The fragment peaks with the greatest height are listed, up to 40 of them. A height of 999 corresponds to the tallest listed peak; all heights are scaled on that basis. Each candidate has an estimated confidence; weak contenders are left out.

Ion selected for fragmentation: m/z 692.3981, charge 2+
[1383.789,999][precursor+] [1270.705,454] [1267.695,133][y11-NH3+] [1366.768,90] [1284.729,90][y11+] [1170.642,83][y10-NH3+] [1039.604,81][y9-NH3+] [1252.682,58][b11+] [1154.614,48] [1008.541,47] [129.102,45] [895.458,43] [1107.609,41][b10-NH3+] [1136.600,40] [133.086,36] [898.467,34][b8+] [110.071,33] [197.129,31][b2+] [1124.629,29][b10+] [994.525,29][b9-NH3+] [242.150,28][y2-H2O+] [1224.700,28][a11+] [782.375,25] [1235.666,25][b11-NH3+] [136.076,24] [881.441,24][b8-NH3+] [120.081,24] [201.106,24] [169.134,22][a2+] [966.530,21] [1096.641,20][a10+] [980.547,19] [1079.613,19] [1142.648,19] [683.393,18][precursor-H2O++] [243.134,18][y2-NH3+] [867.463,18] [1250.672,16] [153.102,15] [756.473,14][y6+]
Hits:
#1 VPMGSRNRILQL - 99%
Chemical formula: C59H106N20O16S | Monoisotopic mass: 1382.7816 Da | Mass error: +0.0 ppm | Backbone bonds with an ion: 6 of 11 | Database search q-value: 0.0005 | Source protein: Transcription factor 20 (TCF20, Q9UGU0) | Residues: 403-414 | Precursor neutral mass: 1382.782 Da | Order not fixed by the main ion series: M3-R6, N7-R8

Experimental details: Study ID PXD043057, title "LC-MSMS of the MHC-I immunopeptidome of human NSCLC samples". The sample material stems from Homo sapiens. The sample: material: lung tumor tissue; clinical group: non-small cell lung carcinoma; extract: MHC class I immunoprecipitation (W6/32), eluted peptides. There was no protease digestion in this experiment. Acquisition was done on orbitrap.